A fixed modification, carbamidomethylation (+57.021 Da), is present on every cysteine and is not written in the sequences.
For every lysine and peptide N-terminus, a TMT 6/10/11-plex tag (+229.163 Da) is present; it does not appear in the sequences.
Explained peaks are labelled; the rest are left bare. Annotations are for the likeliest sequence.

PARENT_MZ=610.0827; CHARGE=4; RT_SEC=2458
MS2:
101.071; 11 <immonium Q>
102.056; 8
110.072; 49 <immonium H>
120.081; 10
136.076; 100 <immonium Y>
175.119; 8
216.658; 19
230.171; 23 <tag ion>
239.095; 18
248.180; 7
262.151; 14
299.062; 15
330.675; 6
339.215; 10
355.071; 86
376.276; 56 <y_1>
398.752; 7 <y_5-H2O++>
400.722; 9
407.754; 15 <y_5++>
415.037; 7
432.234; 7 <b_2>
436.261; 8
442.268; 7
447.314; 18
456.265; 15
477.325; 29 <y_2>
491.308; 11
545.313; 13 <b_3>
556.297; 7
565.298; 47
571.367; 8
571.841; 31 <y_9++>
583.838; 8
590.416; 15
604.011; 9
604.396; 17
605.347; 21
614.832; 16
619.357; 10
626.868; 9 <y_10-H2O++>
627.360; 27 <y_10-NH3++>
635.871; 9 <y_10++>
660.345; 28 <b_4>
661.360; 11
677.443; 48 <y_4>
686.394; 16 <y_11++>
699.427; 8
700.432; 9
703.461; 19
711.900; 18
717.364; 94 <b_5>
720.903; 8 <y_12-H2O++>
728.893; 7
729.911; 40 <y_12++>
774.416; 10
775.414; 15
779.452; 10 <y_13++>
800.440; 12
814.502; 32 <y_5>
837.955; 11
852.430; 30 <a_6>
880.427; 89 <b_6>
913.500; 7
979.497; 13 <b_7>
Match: DSLDGYVSTQGASLHSLTK
P(correct): 0.99
Molecular formula: C100[13C]8H175N25[15N]2O36 | Calculated monoisotopic mass: 2436.2902 Da | Intensity explained: 59% | Bonds covered: 13 of 18 | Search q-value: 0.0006 | Peptide ends: one end was not made by the enzyme

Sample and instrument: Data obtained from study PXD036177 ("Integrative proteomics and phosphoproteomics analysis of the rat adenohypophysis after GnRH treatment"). The sample comes from Rattus norvegicus. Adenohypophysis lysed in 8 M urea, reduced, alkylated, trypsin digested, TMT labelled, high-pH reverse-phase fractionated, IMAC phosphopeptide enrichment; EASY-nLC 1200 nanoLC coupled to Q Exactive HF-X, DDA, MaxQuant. The sample: material: adenohypophysis; multiplexed conditions: negative control and GnRH (gonadorelin) treated. Digestion: trypsin. The fragmentation method was HCD.